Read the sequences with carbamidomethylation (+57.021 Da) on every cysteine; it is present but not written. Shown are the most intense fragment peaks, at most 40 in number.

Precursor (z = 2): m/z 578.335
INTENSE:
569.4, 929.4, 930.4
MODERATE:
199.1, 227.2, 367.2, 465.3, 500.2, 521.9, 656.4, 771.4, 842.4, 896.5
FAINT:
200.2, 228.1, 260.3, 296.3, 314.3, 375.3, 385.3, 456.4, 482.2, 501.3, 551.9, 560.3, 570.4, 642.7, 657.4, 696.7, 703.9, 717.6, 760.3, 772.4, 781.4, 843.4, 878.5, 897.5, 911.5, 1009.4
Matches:
* LLSADPALDLK	high
Modifications: none; Molecular formula: C52H90N12O17; Theoretical neutral mass: 1154.6547 Da; Bond coverage: 7 of 10; Observed mass: 1154.655 Da
Marked peaks:
199.1,a2
227.2,b2
260.3,y2
314.3,b3
367.2,b4-H2O
375.3,y3
456.4,y9-H2O 2+
465.3,y9 2+
482.2,b5-H2O
500.2,b5
501.3,b5 M+1
521.9,y10 2+
569.4,prec-H2O 2+
656.4,y6
657.4,y6 M+1
771.4,y7
772.4,y7 M+1
781.4,b8
842.4,y8
843.4,y8 M+1
896.5,b9
897.5,b9 M+1
911.5,y9-H2O
929.4,y9
930.4,y9 M+1

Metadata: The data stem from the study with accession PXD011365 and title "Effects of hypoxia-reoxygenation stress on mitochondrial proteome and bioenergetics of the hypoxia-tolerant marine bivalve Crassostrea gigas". Sampled organism(s): Magallana gigas. Sample conditions: material: gill mitochondria; extract: phosphoprotein-enriched mitochondrial proteins. Proteolysis: trypsin. Fragment m/z values are accurate only to about 0.5.